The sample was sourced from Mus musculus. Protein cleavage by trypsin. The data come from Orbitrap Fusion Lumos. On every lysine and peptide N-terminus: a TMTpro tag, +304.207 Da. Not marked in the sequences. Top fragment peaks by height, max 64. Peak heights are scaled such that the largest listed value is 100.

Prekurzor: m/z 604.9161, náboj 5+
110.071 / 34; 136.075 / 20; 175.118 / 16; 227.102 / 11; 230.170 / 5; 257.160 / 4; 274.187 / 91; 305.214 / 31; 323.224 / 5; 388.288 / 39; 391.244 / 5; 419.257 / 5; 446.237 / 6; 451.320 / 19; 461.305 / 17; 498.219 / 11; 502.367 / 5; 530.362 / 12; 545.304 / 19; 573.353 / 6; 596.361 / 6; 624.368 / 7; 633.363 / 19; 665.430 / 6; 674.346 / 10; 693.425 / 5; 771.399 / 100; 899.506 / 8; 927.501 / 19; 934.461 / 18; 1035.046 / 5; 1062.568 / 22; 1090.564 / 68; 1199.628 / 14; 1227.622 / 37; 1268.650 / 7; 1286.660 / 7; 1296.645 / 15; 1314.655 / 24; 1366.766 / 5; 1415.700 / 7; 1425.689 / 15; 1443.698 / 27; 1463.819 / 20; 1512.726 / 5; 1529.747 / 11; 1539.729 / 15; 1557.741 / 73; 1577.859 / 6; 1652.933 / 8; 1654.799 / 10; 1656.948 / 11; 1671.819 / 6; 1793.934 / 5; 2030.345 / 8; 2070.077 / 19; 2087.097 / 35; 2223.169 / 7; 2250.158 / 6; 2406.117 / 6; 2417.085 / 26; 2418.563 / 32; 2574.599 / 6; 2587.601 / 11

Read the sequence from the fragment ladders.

Precursor: m/z 604.9161; charge: 5+; neutral mass: 3019.544 Da.

In the y series, reading runs from the C-terminus and begins at water plus a proton (19.018):
y1 175.118: +156.100 = R
y2 274.187: +99.069 = V
y4 446.237: +172.050 = a gap that fits D + G (order open)
y5 545.304: +99.067 = V
y6 674.346: +129.042 = E
y7 771.399: +97.053 = P
y8 934.461: +163.062 = Y
y9 1366.766: +432.305 = K(+304.21)
y10 1463.819: +97.053 = P
y11 1577.859: +114.040 = N
y13 1793.934: +216.075 = a gap that fits C + L/I, or D + T, or E + S (order open)
What remains between the final y ion and the whole peptide (MH+)? 1226.62 = residues not identified by this step

b series, read from the N-terminus, starting from a proton (1.007):
b(n) 633.363: +632.356 = residues not identified by this step
b(n) 927.501: +294.138 = possibly F + F
b(n) 1090.564: +163.063 = Y
b(n) 1227.622: +137.058 = H
b(n) 1314.655: +87.033 = S
b(n) 1443.698: +129.043 = E
b(n) 1557.741: +114.043 = N
b(n) 1654.799: +97.058 = P
b(n) 2087.097: +432.298 = K(+304.21)
b(n) 2250.158: +163.061 = Y

Partial sequence: {632.356}{294.138}YHSENPKYPEV{172.050}VR.

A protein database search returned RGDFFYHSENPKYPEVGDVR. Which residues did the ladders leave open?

- [TMTpro]-RGD: calculated 632.357, observed 632.356
- FF: calculated 294.137, observed 294.138
- GD: calculated 172.048, observed 172.050
Whole peptide: calculated 3019.544 Da, measured 3019.544.

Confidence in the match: confident
Labelled peaks:
y7: 771.399
y2: 274.187
b10: 1557.741
b6: 1090.564
b7: 1227.622
b12: 2087.097
H immonium: 110.071
tag ion: 305.214
b9: 1443.698
b8: 1314.655
a6: 1062.568
y10: 1463.819
Y immonium: 136.075
b5: 927.501
b3: 633.363
y5: 545.304
b12-17: 2070.077
y8: 934.461
y1: 175.118
b9-18: 1425.689
b10-18: 1539.729
b8-18: 1296.645
a7: 1199.628
int(PK): 530.362
a10: 1529.747
int(PE): 227.102
int(PEVGD): 498.219
b11: 1654.799
y6: 674.346
a5: 899.506
a9: 1415.700
a8: 1286.660
y11: 1577.859
b13: 2250.158
y4: 446.237
y9: 1366.766
int(PK-28): 502.367
b12-18^2: 1035.046
int(PKY): 693.425
y13: 1793.934
y2-17: 257.160